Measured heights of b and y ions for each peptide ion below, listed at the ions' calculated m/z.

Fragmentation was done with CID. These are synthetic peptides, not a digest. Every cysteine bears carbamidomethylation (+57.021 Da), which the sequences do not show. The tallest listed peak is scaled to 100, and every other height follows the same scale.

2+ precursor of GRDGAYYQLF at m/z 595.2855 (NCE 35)
166.086; 1 = y1
214.130; 1 = b2
229.111; 1 = b5²⁺
279.170; 8 = y2
329.157; 1 = b3
386.178; 1 = b4
392.175; 1 = b7²⁺
407.229; 3 = y3
456.204; 7 = b8²⁺
457.215; 4 = b5
512.746; 100 = b9²⁺
566.775; 1 = y9²⁺
570.292; 4 = y4
620.279; 5 = b6
733.356; 2 = y5
783.342; 6 = b7
804.393; 1 = y6
861.414; 2 = y7
911.401; 19 = b8
976.441; 1 = y8
1024.485; 11 = b9

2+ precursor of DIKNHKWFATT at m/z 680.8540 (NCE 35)
221.113; 2 = y2
229.118; 1 = b2
292.150; 1 = y3
357.213; 1 = b3
377.200; 1 = y6²⁺
439.219; 2 = y4
461.748; 2 = b7²⁺
471.256; 6 = b4
502.751; 3 = y8²⁺
535.283; 17 = b8²⁺
566.799; 22 = y9²⁺
570.801; 53 = b9²⁺
608.315; 15 = b5
621.325; 100 = b10²⁺
623.341; 46 = y10²⁺
625.298; 9 = y5
736.410; 15 = b6
753.393; 13 = y6
890.452; 15 = y7
922.489; 10 = b7
1004.495; 19 = y8
1069.558; 9 = b8
1132.590; 2 = y9
1140.595; 8 = b9
1241.643; 1 = b10

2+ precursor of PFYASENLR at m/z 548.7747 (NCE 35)
175.119; 1 = y1
245.128; 28 = b2
288.203; 1 = y2
345.182; 1 = y6²⁺
402.246; 4 = y3
408.192; 22 = b3
426.714; 2 = y7²⁺
479.229; 12 = b4
500.248; 2 = y8²⁺
531.289; 9 = y4
566.261; 2 = b5
618.321; 30 = y5
689.358; 39 = y6
695.304; 1 = b6
809.346; 1 = b7
852.421; 100 = y7
922.430; 2 = b8
999.489; 11 = y8

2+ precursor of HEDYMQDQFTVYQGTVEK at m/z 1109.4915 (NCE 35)
375.224; 4 = y3
382.136; 9 = b3
476.271; 2 = y4
533.293; 21 = y5
545.199; 13 = b4
586.303; 1 = y10²⁺
648.253; 4 = b10²⁺
661.352; 15 = y6
676.240; 16 = b5
697.788; 1 = b11²⁺
771.875; 1 = y13²⁺
804.298; 23 = b6
824.415; 100 = y7
843.349; 2 = b13²⁺
871.859; 2 = b14²⁺
918.927; 2 = y15²⁺
919.325; 64 = b7
922.383; 2 = b15²⁺
923.483; 24 = y8
971.917; 1 = b16²⁺
976.441; 3 = y16²⁺
1024.531; 36 = y9
1036.439; 1 = b17²⁺
1040.962; 1 = y17²⁺
1047.384; 28 = b8
1171.599; 31 = y10
1194.452; 32 = b9
1295.500; 17 = b10
1299.658; 53 = y11
1394.568; 67 = b11
1414.685; 34 = y12
1542.743; 22 = y13
1557.631; 28 = b12
1673.784; 18 = y14
1685.690; 25 = b13
1742.712; 4 = b14
1836.847; 20 = y15
1843.759; 6 = b15
1942.828; 9 = b16
1951.874; 31 = y16

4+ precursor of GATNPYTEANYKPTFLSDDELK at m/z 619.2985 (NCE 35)
195.123; 1 = y3²⁺
230.114; 1 = b3
252.637; 1 = y4²⁺
260.197; 4 = y2
310.150; 1 = y5²⁺
344.156; 4 = b4
353.666; 18 = y6²⁺
389.239; 3 = y3
410.208; 21 = y7²⁺
441.209; 1 = b5
483.743; 3 = y8²⁺
485.917; 2 = y12³⁺
504.266; 9 = y4
523.931; 4 = y13³⁺
547.610; 7 = y14³⁺
582.793; 15 = y10²⁺
590.625; 9 = y15³⁺
604.273; 9 = b6
624.307; 1 = y16³⁺
646.840; 6 = y11²⁺
705.320; 6 = b7
706.325; 72 = y6
711.013; 9 = y18³⁺
728.372; 9 = y12²⁺
749.027; 2 = y19³⁺
754.854; 2 = b14²⁺
782.709; 3 = y20³⁺
785.393; 22 = y13²⁺
806.388; 1 = y21³⁺
819.409; 100 = y7
828.389; 18 = b15²⁺
834.363; 2 = b8
884.931; 6 = b16²⁺
885.433; 6 = y15²⁺
905.400; 1 = b9
928.447; 1 = b17²⁺
935.957; 1 = y16²⁺
966.478; 2 = y8
1017.489; 1 = y17²⁺
1019.443; 1 = b10
1043.474; 1 = b19²⁺
1066.015; 1 = y18²⁺
1067.526; 1 = y9
1107.995; 1 = b20²⁺
1164.537; 6 = b21²⁺
1164.578; 6 = y10
1182.506; 1 = b11
1292.673; 1 = y11

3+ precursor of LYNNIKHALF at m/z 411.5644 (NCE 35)
166.086; 50 = y1
244.137; 1 = y4²⁺
277.155; 16 = b2
279.170; 5 = y2
308.184; 1 = y5²⁺
350.207; 3 = y3
364.726; 2 = y6²⁺
391.198; 3 = b3
421.748; 3 = y7²⁺
442.243; 3 = b7²⁺
477.761; 40 = b8²⁺
478.769; 100 = y8²⁺
487.266; 3 = y4
505.241; 5 = b4
534.303; 87 = b9²⁺
560.301; 94 = y9²⁺
615.361; 3 = y5
618.325; 7 = b5
728.445; 1 = y6
746.420; 1 = b6
842.488; 1 = y7
883.478; 1 = b7
954.516; 1 = b8
956.531; 1 = y8

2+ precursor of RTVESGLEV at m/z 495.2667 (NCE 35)
247.129; 1 = y2
258.156; 1 = b2
287.153; 1 = b5²⁺
315.664; 1 = b6²⁺
357.224; 1 = b3
360.213; 1 = y3
372.206; 2 = b7²⁺
417.234; 1 = y4
436.727; 8 = b8²⁺
486.267; 100 = b4
504.266; 1 = y5
573.299; 1 = b5
630.321; 1 = b6
633.309; 1 = y6
732.377; 1 = y7
743.405; 4 = b7
872.447; 5 = b8

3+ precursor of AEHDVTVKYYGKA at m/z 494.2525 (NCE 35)
201.087; 14 = b2
218.150; 2 = y2
227.090; 1 = b4²⁺
275.171; 7 = y3
301.153; 10 = y5²⁺
327.148; 4 = b6²⁺
338.146; 6 = b3
365.200; 10 = y6²⁺
376.682; 1 = b7²⁺
414.734; 7 = y7²⁺
438.235; 18 = y4
440.730; 7 = b8²⁺
453.173; 21 = b4
514.792; 25 = y9²⁺
522.261; 8 = b9²⁺
552.241; 16 = b5
572.306; 35 = y10²⁺
601.298; 49 = y5
603.793; 8 = b10²⁺
632.304; 23 = b11²⁺
640.835; 100 = y11²⁺
653.289; 15 = b6
696.351; 25 = b12²⁺
705.357; 13 = y12²⁺
729.393; 13 = y6
752.357; 23 = b7
828.461; 3 = y7
880.452; 4 = b8
929.509; 3 = y8
1028.578; 3 = y9
1043.516; 1 = b9
1143.604; 1 = y10
1206.579; 1 = b10
1263.600; 1 = b11

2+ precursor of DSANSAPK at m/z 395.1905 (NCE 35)
147.113; 25 = y1
203.066; 37 = b2
244.166; 62 = y2
274.103; 15 = b3
294.161; 3 = y6²⁺
315.203; 26 = y3
337.677; 27 = y7²⁺
388.146; 6 = b4
402.235; 24 = y4
475.178; 13 = b5
516.278; 55 = y5
546.215; 29 = b6
587.315; 100 = y6
643.268; 23 = b7
674.347; 1 = y7

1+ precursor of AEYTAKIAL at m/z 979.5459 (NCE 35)
316.223; 1 = y3
364.150; 3 = b3
444.318; 4 = y4
465.198; 3 = b4
515.355; 2 = y5
536.235; 17 = b5
616.403; 1 = y6
664.330; 11 = b6
777.414; 100 = b7
779.466; 6 = y7
848.451; 55 = b8
908.509; 1 = y8

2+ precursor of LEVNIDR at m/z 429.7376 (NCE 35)
175.119; 2 = y1
243.134; 44 = b2
259.140; 1 = y4²⁺
290.146; 5 = y2
308.674; 3 = y5²⁺
342.202; 7 = b3
373.196; 1 = y6²⁺
403.230; 5 = y3
456.245; 2 = b4
517.273; 24 = y4
569.329; 2 = b5
616.341; 100 = y5
684.356; 1 = b6
745.384; 6 = y6

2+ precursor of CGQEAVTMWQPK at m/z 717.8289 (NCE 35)
218.059; 1 = b2
244.166; 24 = y2
346.118; 14 = b3
372.224; 17 = y3
445.234; 2 = y7²⁺
475.161; 12 = b4
545.273; 2 = y9²⁺
546.198; 16 = b5
558.303; 36 = y4
609.303; 10 = y10²⁺
637.814; 1 = y11²⁺
645.266; 35 = b6
689.344; 59 = y5
746.314; 10 = b7
790.392; 100 = y6
877.354; 15 = b8
889.460; 51 = y7
960.497; 36 = y8
1063.434; 31 = b9
1089.540; 27 = y9
1191.492; 45 = b10
1217.598; 4 = y10
1274.620; 1 = y11
1288.545; 2 = b11

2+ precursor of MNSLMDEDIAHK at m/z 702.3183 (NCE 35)
246.091; 14 = b2
284.172; 8 = y2
333.123; 14 = b3
355.209; 13 = y3
414.198; 2 = y7²⁺
446.207; 8 = b4
468.293; 21 = y4
479.719; 6 = y8²⁺
536.261; 6 = y9²⁺
577.247; 7 = b5
579.777; 43 = y10²⁺
583.320; 18 = y5
629.266; 4 = b11²⁺
636.798; 32 = y11²⁺
692.274; 18 = b6
712.362; 23 = y6
821.317; 3 = b7
827.389; 78 = y7
936.344; 11 = b8
958.430; 100 = y8
1049.428; 6 = b9
1071.514; 29 = y9
1120.465; 6 = b10
1158.546; 37 = y10
1257.524; 15 = b11
1272.589; 5 = y11

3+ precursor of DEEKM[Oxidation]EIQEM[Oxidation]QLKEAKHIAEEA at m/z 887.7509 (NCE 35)
325.129; 4 = b5²⁺
335.164; 2 = y6²⁺
348.140; 4 = y3
374.119; 14 = b3
389.650; 5 = b6²⁺
399.211; 3 = y7²⁺
419.177; 9 = y4
446.192; 4 = b7²⁺
499.251; 16 = y9²⁺
502.214; 20 = b4
510.221; 5 = b8²⁺
532.261; 16 = y5
563.299; 14 = y10²⁺
648.260; 19 = b10²⁺
649.250; 25 = b5
669.320; 72 = y6
712.289; 45 = b11²⁺
757.388; 61 = y13²⁺
768.831; 35 = b12²⁺
778.292; 52 = b6
797.415; 46 = y7
821.909; 76 = y14²⁺
868.452; 77 = y8
891.376; 13 = b7
932.919; 19 = b15²⁺
942.480; 29 = y16²⁺
997.495; 100 = y9
1007.002; 38 = y17²⁺
1019.435; 23 = b8
1065.496; 22 = b17²⁺
1080.519; 96 = y18²⁺
1122.038; 82 = b18²⁺
1125.590; 70 = y10
1144.567; 34 = y19²⁺
1148.478; 25 = b9
1157.556; 55 = b19²⁺
1222.078; 14 = b20²⁺
1238.674; 8 = y11
1273.609; 8 = y21²⁺
1286.599; 4 = b21²⁺
1295.513; 12 = b10
1366.733; 5 = y12
1423.572; 4 = b11
1513.768; 2 = y13
1536.656; 6 = b12
1642.811; 2 = y14
1770.869; 1 = y15